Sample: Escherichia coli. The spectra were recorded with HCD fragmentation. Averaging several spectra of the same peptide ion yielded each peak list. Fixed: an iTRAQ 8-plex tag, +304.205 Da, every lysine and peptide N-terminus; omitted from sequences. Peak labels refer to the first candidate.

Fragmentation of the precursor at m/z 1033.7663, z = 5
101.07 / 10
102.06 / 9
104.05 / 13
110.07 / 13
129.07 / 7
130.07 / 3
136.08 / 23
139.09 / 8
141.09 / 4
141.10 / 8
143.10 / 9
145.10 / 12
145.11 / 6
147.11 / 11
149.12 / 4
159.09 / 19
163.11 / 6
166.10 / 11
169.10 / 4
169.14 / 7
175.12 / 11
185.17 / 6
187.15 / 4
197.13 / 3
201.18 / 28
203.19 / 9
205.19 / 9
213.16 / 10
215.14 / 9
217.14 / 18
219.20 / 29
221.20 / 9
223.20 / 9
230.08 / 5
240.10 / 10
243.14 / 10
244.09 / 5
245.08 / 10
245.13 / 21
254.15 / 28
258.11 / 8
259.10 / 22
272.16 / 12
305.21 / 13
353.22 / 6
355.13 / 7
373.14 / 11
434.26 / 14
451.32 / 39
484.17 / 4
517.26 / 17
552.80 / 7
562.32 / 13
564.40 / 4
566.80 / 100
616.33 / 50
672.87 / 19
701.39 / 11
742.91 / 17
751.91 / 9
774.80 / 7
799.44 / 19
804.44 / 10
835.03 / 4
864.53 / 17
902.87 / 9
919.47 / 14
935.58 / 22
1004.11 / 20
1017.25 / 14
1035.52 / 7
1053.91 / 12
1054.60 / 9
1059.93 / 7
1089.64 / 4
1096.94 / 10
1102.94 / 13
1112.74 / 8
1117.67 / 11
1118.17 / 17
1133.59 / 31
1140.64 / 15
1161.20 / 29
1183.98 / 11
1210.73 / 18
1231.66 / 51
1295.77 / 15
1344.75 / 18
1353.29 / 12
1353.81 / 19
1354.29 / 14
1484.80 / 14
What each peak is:
- y_1, 451.32
- y_2, 564.40
- y_7, 1112.74
- y_14²⁺, 935.58
- y_15²⁺, 1004.11
- y_18²⁺, 1117.67
- y_19²⁺, 1161.20
- y_20²⁺, 1210.73
- y_22²⁺, 1295.77
- y_23²⁺, 1353.29
- y_30³⁺, 1183.98
- b_1, 434.26
- b_2, 562.32
- b_4, 804.44
- b_5, 919.47
- b_8, 1231.66
- b_9, 1344.75
- b_11-H2O, 1484.80
- int(LGT-H2O), 254.15
- int(LGT), 272.16
- int(EQD-H2O), 355.13
- int(EQD), 373.14
- Imm-Q, 101.07
- Imm-E, 102.06
- Imm-M, 104.05
- Imm-H, 110.07
- intact tag, 305.21
- y_18²⁺ iso1, 1118.17
- y_23²⁺ iso1, 1353.81
- y_23²⁺ iso2, 1354.29
Assignment: EQLEDNVVLGTLMLEQDEVDGLVSGAVHTTANTIRPPLQLIK
Estimated confidence: 0.90
Modified residues: only the fixed ones
Theoretical neutral mass: 5163.7951 Da
Explained intensity: 38%
Cleavages seen: 17 of 41